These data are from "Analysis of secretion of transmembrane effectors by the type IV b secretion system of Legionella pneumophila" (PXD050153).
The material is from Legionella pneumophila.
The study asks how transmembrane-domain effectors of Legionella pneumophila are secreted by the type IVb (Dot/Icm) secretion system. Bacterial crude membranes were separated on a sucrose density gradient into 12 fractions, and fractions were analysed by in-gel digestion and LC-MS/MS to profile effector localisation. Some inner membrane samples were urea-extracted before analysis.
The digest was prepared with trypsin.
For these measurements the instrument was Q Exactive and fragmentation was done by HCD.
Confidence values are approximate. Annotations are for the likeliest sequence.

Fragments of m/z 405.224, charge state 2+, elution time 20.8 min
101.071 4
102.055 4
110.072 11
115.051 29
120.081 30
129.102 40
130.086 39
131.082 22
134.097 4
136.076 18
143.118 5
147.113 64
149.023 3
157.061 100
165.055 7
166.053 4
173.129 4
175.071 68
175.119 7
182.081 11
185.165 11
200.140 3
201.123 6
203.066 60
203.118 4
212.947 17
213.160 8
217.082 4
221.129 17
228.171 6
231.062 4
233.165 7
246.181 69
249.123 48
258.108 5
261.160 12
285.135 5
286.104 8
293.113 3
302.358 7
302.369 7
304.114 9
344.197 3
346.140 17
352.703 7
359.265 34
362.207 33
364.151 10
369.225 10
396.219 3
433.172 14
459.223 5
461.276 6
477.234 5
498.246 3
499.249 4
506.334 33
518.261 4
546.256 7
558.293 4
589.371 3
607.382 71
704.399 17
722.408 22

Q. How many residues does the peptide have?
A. Residues: 7.

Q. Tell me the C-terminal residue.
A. Lysine, written K.

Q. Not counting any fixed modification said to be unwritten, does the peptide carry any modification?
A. No.

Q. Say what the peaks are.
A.
147.113,y1
246.181,y2
359.265,y3
506.334,y4
607.382,y5
722.408,y6
203.066,b2
304.114,b3
129.102,y1-H2O
130.086,y1-NH3
228.171,y2-H2O
589.371,y5-H2O
704.399,y6-H2O
352.703,y6-H2O++
286.104,b3-H2O
433.172,b4-H2O
546.256,b5-H2O
175.071,a2
396.219,prec-H2O++
185.165,int. IV-CO
213.160,int. IV
217.082,int. DT
221.129,int. TF-CO
233.165,int. FI-CO
249.123,int. TF
261.160,int. FI
344.197,int. TFI-H2O
346.140,int. DTF-H2O
362.207,int. TFI
364.151,int. DTF
461.276,int. TFIV
477.234,int. DTFI
120.081,imm. F

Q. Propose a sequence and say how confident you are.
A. SDTFIVK
Posterior probability: 99%

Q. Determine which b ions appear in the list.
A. b2 and b3.

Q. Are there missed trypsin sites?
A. No.

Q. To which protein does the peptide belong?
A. Outer membrane protein assembly factor BamA (yaeT, A0A378K4Y5), residues 43 to 49; it is shared, with other genes numbering 2.

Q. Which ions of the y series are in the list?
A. y1, y2, y3, y4, y5 and y6.